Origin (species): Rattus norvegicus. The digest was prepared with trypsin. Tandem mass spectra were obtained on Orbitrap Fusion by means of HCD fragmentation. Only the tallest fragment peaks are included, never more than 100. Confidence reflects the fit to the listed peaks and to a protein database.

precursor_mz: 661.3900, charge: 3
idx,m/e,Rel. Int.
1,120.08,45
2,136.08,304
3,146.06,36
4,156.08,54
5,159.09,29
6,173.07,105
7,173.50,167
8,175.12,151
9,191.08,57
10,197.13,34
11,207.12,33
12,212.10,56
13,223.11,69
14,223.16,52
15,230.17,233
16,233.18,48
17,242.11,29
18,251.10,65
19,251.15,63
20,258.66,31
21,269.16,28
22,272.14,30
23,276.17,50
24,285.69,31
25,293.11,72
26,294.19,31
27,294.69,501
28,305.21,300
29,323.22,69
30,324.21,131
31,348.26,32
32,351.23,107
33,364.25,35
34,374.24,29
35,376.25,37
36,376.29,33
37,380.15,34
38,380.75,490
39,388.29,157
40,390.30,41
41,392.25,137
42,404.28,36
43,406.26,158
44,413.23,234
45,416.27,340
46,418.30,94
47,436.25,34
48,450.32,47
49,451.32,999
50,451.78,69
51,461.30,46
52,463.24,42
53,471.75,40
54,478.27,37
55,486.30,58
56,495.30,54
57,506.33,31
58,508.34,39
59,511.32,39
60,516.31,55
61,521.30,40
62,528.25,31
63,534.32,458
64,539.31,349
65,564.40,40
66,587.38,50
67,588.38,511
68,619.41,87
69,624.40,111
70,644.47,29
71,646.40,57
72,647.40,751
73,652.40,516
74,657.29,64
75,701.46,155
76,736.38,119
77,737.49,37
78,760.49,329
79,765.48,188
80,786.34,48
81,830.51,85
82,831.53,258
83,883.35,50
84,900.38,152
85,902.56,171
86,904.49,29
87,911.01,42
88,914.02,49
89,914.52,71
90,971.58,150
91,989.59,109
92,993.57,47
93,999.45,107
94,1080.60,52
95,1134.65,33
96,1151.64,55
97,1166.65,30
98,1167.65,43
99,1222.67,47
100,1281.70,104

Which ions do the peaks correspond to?
  451.32 y1
  588.38 y2
  294.69 y2(2+)
  701.46 y3
  351.23 y3(2+)
  830.51 y4
  993.57 y5
  1080.60 y6
  1151.64 y7
  1222.67 y8
  406.26 b1
  534.32 b2
  647.40 b3
  760.49 b4
  831.53 b5
  902.56 b6
  989.59 b7
  1281.70 b9
  516.31 b2-18
  971.58 b7-18
  1134.65 b8-18
  506.33 a2
  619.41 a3
  223.11 internal SY-28
  223.16 internal LH-28
  251.10 internal SY
  251.15 internal LH
  293.11 internal YE
  380.15 internal SYE
  136.08 imm. Y
  305.21 whole tag

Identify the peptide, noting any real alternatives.
[TMTpro]-TQILAASYELHK[TMTpro]
Assignment confidence: very strong, 99%

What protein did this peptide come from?
Spectrin beta chain (Sptbn1, A6JQC5), residues 1798 to 1809; it is shared, with other genes numbering 1.

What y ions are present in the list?
y1, y2, y3, y4, y5, y6, y7 and y8.

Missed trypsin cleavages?
No missed sites.

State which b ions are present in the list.
b1, b2, b3, b4, b5, b6, b7 and b9.